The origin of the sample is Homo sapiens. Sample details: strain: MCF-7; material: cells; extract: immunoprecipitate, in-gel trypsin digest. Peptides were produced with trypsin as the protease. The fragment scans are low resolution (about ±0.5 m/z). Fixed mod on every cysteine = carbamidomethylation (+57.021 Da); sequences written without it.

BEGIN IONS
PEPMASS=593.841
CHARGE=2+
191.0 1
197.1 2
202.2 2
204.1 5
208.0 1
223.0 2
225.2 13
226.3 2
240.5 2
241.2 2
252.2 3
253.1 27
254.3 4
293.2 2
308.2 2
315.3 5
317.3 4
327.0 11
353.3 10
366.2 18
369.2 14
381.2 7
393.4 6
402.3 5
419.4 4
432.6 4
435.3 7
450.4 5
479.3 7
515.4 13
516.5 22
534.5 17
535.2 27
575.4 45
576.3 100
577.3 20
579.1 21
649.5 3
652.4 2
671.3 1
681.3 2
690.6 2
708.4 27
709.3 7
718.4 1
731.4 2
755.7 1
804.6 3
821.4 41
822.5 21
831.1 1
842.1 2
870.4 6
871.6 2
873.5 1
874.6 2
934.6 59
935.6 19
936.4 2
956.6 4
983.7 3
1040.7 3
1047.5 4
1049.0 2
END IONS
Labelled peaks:
204.1	y2 +GK
317.3	y3 +I
579.1	y5 +M[+15.9949]D
708.4	y6 +E
821.4	y7 +L
934.6	y8 +I
1047.5	y9 +L
253.1	b2 +[+26.0157]-IL
366.2	b3 +I
479.3	b4 +L
870.4	b7 +EM[+15.9949]D
983.7	b8 +I
1040.7	b9 +G
515.4	y9-H2O++
225.2	a2
709.3	y6 isotope
822.5	y7 isotope
935.6	y8 isotope
Interpretation: [+26.0157]-ILILEM[+15.9949]DIGK
How sure: probable
Theoretical neutral mass: 1185.6679 Da; Matched intensity: 44%; Backbone bonds with an ion: 8 of 9; Protein: Thyroid receptor-interacting protein 11 (TRIP11, Q15643); Neutral mass: 1185.667 Da